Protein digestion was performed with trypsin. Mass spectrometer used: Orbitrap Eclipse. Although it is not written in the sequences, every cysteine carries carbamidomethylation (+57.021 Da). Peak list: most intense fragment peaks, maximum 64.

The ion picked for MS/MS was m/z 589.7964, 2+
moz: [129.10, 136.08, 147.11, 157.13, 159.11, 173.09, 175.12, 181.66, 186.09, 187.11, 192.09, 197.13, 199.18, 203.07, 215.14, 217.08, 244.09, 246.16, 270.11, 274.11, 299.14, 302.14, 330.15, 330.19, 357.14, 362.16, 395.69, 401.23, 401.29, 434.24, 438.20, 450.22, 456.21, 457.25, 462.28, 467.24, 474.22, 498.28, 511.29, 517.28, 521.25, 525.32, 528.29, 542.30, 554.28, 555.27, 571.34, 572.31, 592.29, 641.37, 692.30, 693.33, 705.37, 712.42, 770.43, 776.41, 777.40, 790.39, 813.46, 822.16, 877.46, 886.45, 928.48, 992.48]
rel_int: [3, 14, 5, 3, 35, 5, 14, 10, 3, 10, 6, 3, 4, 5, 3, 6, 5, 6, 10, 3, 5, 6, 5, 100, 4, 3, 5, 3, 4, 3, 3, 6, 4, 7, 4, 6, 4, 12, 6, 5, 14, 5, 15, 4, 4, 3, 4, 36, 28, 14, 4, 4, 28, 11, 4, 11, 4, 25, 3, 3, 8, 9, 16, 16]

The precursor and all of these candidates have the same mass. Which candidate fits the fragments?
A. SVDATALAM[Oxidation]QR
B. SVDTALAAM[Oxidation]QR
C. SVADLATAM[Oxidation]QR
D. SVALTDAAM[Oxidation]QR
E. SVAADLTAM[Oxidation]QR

SVDTALAAM[Oxidation]QR, labeled B.

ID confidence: confident
Matched peaks:
m/z 175.12: y1
m/z 450.22: y3
m/z 521.25: y4
m/z 592.29: y5
m/z 705.37: y6
m/z 776.41: y7
m/z 877.46: y8
m/z 992.48: y9
m/z 187.11: b2
m/z 302.14: b3
m/z 474.22: b5
m/z 457.25: y4-CH4SO
m/z 528.29: y5-CH4SO
m/z 641.37: y6-CH4SO
m/z 813.46: y8-CH4SO
m/z 928.48: y9-CH4SO
m/z 456.21: b5-H2O
m/z 159.11: a2